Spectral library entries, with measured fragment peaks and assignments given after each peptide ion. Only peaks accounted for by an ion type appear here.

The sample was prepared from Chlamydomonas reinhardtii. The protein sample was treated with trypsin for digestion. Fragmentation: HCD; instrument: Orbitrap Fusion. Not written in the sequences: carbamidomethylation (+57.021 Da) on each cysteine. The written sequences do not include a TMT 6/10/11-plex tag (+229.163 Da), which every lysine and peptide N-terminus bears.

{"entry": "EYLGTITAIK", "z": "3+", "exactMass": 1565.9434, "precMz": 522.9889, "peaks": [[793.4311,999,"b5"],[489.3602,935,"y2"],[376.2759,784,"y1"],[661.4454,690,"y4"],[560.3977,600,"y3"],[692.3829,444,"b4"],[775.4189,442,"b5-H2O"],[635.3612,265,"b3"],[906.5150,169,"b6"],[765.4350,150,"a5"],[989.5543,104,"b7-H2O"],[145.0972,81,"internal TA-CO"],[230.1704,75,"whole tag"],[173.0922,73,"internal TA"],[359.2123,63,"b1"],[888.5008,63,"b6-H2O"],[197.1288,53,"internal TI-H2O"],[1007.5616,53,"b7"],[1078.5977,46,"b8"],[878.5240,40,"a6"],[215.1390,38,"internal TI"],[187.1447,36,"internal TI-CO"],[245.1839,32,"y2^2"],[517.3090,31,"p-NH3^3"],[1060.5834,29,"b8-H2O"],[607.3649,27,"a3"],[643.4357,24,"y4-H2O"],[494.2808,24,"a2"],[516.9854,21,"p-H2O^3"]]}
Probability: 0.99

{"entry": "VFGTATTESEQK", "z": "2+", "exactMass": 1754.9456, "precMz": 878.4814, "peaks": [[230.1705,999,"whole tag"],[329.2389,801,"b1"],[869.4772,531,"p-H2O^2"],[301.2440,442,"a1"],[1427.7255,431,"y11"],[720.4111,383,"y4"],[1280.6560,380,"y10"],[476.3077,371,"b2"],[1051.5500,338,"y7"],[504.3359,326,"y2"],[376.2759,325,"y1"],[634.3777,312,"b4"],[950.5026,307,"y6"],[1122.5851,260,"y8"],[705.4159,247,"b5"],[1036.5553,244,"b8"],[806.4644,202,"b6"],[533.3285,183,"b3"],[849.4534,171,"y5"],[1252.6259,167,"b10"],[633.3761,165,"y3"],[1223.6333,144,"y9"],[1380.6907,115,"b11"],[907.5099,111,"b7"],[606.3853,86,"a4"],[448.3155,66,"a2"],[677.4244,60,"a5"],[1234.6119,56,"b10-H2O"],[1018.5490,48,"b8-H2O"],[487.3069,47,"y2-NH3"],[687.4031,41,"b5-H2O"],[1008.5545,40,"a8"],[616.3651,33,"b4-H2O"],[831.4506,30,"y5-H2O"],[1033.5387,28,"y7-H2O"],[778.4627,26,"a6"],[714.3671,26,"y11^2"]]}
Probability: 0.99

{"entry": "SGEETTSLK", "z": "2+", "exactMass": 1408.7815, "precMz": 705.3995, "peaks": [[230.1705,999,"whole tag"],[696.3941,689,"p-H2O^2"],[376.2759,573,"y1"],[907.5330,327,"y6"],[1093.5912,307,"y8"],[921.4373,305,"b7"],[778.4877,298,"y5"],[632.3088,297,"b4"],[1034.5247,296,"b8"],[503.2679,292,"b3"],[576.3925,254,"y3"],[834.4059,227,"b6"],[677.4464,226,"y4"],[733.3546,214,"b5"],[317.2018,202,"b1"],[489.3608,176,"y2"],[1016.5176,107,"b8-H2O"],[1006.5258,98,"a8"],[475.2717,97,"a3"],[1036.5735,92,"y7"],[903.4297,88,"b7-H2O"],[604.3162,85,"a4"],[289.2081,81,"a1"],[374.2246,61,"b2"]]}
Probability: 0.99